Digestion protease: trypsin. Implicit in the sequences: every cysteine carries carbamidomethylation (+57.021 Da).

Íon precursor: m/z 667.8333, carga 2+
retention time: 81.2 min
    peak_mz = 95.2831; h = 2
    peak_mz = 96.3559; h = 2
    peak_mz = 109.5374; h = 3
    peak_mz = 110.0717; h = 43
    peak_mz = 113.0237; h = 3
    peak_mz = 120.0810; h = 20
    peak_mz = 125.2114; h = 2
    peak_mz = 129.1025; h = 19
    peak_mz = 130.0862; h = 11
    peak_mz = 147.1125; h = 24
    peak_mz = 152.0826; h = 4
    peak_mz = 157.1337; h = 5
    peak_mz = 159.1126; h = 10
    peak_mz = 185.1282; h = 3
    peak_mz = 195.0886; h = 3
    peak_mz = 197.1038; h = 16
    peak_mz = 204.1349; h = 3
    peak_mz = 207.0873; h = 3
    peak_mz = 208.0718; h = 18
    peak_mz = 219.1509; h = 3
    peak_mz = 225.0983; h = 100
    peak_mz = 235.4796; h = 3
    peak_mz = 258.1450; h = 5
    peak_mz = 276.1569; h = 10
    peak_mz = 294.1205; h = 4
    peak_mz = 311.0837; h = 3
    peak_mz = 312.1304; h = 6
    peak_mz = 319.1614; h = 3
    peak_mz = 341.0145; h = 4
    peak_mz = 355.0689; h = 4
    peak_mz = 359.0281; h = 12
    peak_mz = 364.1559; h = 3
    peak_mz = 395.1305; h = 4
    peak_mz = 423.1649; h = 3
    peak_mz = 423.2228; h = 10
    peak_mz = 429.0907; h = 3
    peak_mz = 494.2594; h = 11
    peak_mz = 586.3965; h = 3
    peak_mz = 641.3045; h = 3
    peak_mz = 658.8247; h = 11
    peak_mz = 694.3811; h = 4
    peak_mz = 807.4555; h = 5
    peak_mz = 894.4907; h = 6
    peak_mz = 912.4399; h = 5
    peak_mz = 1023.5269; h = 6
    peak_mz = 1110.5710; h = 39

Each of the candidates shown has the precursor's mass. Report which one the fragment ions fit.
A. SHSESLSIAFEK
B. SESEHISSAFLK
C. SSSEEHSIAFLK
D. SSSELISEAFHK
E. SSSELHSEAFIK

A. The matched b and y ions number 12 for A, 1 for B, 1 for C, 1 for D and 2 for E.

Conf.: very strong
Peak identities: 110.0717 = imm(H), 120.0810 = imm(F), 129.1025 = y1-H2O, 130.0862 = y1-NH3, 147.1125 = y1, 157.1337 = internal-IA-CO, 185.1282 = internal-IA, 197.1038 = a2, 207.0873 = b2-H2O, 225.0983 = b2, 258.1450 = y2-H2O, 276.1569 = y2, 294.1205 = b3-H2O, 312.1304 = b3, 423.1649 = b4-H2O, 423.2228 = y3, 494.2594 = y4, 658.8247 = prec-H2O++, 694.3811 = y6, 807.4555 = y7, 894.4907 = y8, 912.4399 = b9, 1023.5269 = y9, 1110.5710 = y10